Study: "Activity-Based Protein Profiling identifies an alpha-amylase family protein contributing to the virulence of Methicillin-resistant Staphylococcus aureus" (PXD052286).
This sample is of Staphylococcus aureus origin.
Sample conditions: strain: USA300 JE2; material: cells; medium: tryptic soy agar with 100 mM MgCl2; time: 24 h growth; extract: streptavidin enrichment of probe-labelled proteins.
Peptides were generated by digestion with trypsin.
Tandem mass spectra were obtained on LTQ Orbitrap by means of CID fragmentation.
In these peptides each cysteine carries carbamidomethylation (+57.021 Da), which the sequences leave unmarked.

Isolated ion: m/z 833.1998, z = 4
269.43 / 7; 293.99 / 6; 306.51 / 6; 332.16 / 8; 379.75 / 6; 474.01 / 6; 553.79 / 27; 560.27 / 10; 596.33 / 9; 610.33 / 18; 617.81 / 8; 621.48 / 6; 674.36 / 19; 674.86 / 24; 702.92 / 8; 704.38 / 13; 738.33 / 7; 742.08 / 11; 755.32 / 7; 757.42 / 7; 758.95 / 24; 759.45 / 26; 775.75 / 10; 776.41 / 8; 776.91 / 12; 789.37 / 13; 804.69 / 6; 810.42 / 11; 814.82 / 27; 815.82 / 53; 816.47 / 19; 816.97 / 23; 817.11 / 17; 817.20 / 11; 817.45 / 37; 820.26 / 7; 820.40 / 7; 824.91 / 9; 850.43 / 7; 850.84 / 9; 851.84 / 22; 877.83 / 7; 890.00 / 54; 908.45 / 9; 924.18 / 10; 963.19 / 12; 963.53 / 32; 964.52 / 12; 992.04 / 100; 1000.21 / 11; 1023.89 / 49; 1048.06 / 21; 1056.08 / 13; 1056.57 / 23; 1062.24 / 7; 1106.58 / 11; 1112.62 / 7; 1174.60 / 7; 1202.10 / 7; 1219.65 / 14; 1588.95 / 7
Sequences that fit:
1. M[Oxidation]IALDLHAPQIQGFFDIPIDHLMGVPILAK, probability 90%
Formula: C155H245N37O40S2; Theoretical neutral mass: 3328.7716 Da; Mass error: -0.5 ppm; Share of listed intensity explained: 65%; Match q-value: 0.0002; Protein's organism: Staphylococcus aureus; Measured neutral mass: 3328.770 Da
Peak annotations:
269.43 / 7 <n/a>; 293.99 / 6 <n/a>; 306.51 / 6 <n/a>; 332.16 / 8 <b3>; 379.75 / 6 <n/a>; 474.01 / 6 <n/a>; 553.79 / 27 <b10^2>; 560.27 / 10 <b5>; 596.33 / 9 <n/a>; 610.33 / 18 <b11^2>; 617.81 / 8 <n/a>; 621.48 / 6 <n/a>; 674.36 / 19 <b12^2>; 674.86 / 24 <b12^2 isotope>; 702.92 / 8 <n/a>; 704.38 / 13 <y19^3>; 738.33 / 7 <n/a>; 742.08 / 11 <y20^3>; 755.32 / 7 <n/a>; 757.42 / 7 <n/a>; 758.95 / 24 <y14^2>; 759.45 / 26 <y14^2 isotope>; 775.75 / 10 <n/a>; 776.41 / 8 <b14^2>; 776.91 / 12 <b14^2 isotope>; 789.37 / 13 <n/a>; 804.69 / 6 <n/a>; 810.42 / 11 <b7>; 814.82 / 27 <n/a>; 815.82 / 53 <n/a>; 816.47 / 19 <y15^2>; 816.97 / 23 <y15^2 isotope>; 817.11 / 17 <y22^3>; 817.20 / 11 <precursor-CH4SO^4>; 817.45 / 37 <b8-CH4SO>; 820.26 / 7 <n/a>; 820.40 / 7 <n/a>; 824.91 / 9 <n/a>; 850.43 / 7 <n/a>; 850.84 / 9 <n/a>; 851.84 / 22 <n/a>; 877.83 / 7 <n/a>; 890.00 / 54 <y16^2>; 908.45 / 9 <n/a>; 924.18 / 10 <y25^3>; 963.19 / 12 <n/a>; 963.53 / 32 <y17^2>; 964.52 / 12 <n/a>; 992.04 / 100 <y18^2>; 1000.21 / 11 <y27^3>; 1023.89 / 49 <y28^3>; 1048.06 / 21 <n/a>; 1056.08 / 13 <y19^2>; 1056.57 / 23 <y19^2 isotope>; 1062.24 / 7 <n/a>; 1106.58 / 11 <b10>; 1112.62 / 7 <y20^2>; 1174.60 / 7 <n/a>; 1202.10 / 7 <n/a>; 1219.65 / 14 <b11>; 1588.95 / 7 <n/a>